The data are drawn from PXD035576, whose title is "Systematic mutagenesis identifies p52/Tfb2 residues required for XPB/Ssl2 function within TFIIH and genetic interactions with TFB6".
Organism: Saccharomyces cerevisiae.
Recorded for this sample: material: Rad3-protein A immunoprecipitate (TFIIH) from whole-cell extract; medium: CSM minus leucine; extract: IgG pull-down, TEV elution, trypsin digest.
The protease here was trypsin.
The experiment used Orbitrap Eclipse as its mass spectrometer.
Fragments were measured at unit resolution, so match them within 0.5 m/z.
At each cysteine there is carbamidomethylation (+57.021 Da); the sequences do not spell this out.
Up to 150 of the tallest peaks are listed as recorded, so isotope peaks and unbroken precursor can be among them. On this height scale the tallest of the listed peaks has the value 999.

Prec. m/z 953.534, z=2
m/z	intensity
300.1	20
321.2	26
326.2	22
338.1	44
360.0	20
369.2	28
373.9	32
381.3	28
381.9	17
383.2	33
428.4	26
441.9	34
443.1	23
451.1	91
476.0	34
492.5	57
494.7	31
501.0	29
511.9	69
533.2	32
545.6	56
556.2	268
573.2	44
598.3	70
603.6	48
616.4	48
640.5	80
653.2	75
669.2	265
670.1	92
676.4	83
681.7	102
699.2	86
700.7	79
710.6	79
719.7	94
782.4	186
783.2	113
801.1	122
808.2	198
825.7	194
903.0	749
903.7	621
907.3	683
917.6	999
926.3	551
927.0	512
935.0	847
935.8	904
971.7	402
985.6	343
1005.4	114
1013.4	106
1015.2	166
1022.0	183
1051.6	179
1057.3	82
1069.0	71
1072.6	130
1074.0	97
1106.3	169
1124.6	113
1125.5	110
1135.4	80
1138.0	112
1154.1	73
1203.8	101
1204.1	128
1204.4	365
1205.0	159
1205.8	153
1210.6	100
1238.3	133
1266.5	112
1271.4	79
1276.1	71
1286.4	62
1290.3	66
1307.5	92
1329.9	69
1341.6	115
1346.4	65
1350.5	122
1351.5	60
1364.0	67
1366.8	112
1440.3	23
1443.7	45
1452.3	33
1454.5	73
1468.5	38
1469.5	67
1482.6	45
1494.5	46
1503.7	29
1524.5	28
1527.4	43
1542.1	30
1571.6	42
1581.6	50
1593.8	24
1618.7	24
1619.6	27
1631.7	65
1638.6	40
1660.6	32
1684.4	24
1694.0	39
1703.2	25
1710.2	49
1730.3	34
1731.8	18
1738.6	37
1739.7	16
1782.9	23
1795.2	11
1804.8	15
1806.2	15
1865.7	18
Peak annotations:
321.2 → y2-NH3
326.2 → b3
338.1 → y2
451.1 → y3-H2O
556.2 → y4
640.5 → b6
669.2 → y5
670.1 → y5 iso1
782.4 → y6
783.2 → y6 iso1
903.7 → y15^2
1124.6 → b10
1266.5 → y10
1694.0 → y14
1731.8 → b15
Candidate sequences: {"VLISQVWNAIIISMYR": "90%"}
Chemical formula: C89H144N22O22S; Theoretical neutral mass: 1905.0546 Da; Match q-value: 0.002; Organism: Saccharomyces cerevisiae; Residues the ladder does not order: S4-V6, W7-I10, S13-M14